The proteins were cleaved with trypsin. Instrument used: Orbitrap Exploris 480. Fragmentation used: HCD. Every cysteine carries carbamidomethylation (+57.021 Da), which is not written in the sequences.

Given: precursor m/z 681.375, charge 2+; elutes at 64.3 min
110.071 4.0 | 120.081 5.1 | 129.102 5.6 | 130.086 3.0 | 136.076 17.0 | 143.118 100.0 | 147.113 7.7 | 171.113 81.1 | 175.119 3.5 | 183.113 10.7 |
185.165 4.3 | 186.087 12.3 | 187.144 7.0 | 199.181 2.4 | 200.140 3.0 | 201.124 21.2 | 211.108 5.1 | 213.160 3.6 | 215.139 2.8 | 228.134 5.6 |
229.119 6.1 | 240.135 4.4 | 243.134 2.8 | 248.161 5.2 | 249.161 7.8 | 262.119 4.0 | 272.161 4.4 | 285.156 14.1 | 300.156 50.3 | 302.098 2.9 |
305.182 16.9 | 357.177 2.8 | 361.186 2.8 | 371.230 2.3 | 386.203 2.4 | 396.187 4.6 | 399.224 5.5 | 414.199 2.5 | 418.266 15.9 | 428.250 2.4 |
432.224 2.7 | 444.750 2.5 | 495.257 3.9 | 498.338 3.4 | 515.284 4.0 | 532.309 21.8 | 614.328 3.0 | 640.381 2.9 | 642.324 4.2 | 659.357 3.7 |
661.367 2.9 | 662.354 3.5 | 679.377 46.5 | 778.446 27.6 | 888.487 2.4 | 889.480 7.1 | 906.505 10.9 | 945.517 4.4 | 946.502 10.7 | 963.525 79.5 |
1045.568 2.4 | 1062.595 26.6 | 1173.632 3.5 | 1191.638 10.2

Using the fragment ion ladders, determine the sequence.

Precursor at m/z 681.375 and 2+, hence neutral mass 1360.735 Da.

y series read C-terminus first; origin at water plus a proton (19.018):
y1 147.113: +128.095 = K
y2 248.161: +101.048 = T
y3 305.182: +57.021 = G
y4 418.266: +113.084 = L/I
y5 532.309: +114.043 = N
y6 679.377: +147.068 = F
y7 778.446: +99.069 = V
y8 906.505: +128.059 = Q
y9 963.525: +57.020 = G
y10 1062.595: +99.070 = V
y11 1191.638: +129.043 = E
Spacing between the final y ion and MH+: 170.10 = maybe A + V, or G + L/I; order not shown

b series from the N-terminal end, starting value H+ (1.007):
b2 171.113: +170.106 = maybe A + V, or G + L/I; order not shown
b3 300.156: +129.043 = E
b4 399.224: +99.068 = V

Reading, N- to C-terminus: {170.106}EVGQVFNLGTK (unresolved stretches are given as masses). I and L are not distinguished.

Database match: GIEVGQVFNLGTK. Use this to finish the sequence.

170.106 = GI (calculated 170.106)
The peptide's calculated mass is 1360.735 Da.

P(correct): 99%
Peak labels:
  143.118 a2
  171.113 b2
  963.525 y9
  300.156 b3
  679.377 y6
  778.446 y7
  1062.595 y10
  532.309 y5
  201.124 EV-CO internal
  305.182 y3
  418.266 y4
  285.156 VGQ internal
  186.087 GQ internal
  906.505 y8
  946.502 y9-NH3
  1191.638 y11
  147.113 y1
  889.480 y8-NH3
  229.119 EV internal
  228.134 QV internal
  129.102 y1-H2O
  399.224 b4
  248.161 y2
  211.108 EV-H2O internal
  120.081 imm F
  945.517 y9-H2O
  272.161 a3
  262.119 FN internal
  515.284 y5-NH3
  662.354 y6-NH3
  1173.632 y11-H2O
  200.140 QV-CO internal
  130.086 y1-NH3
  661.367 y6-H2O
  243.134 IE internal
  215.139 IE-CO internal
  361.186 VFN internal
  432.224 GQVF internal
  414.199 EVGQ internal
  444.750 y8-H2O 2+
  1045.568 y10-NH3
  888.487 y8-H2O
  386.203 NLGT internal
  371.230 a4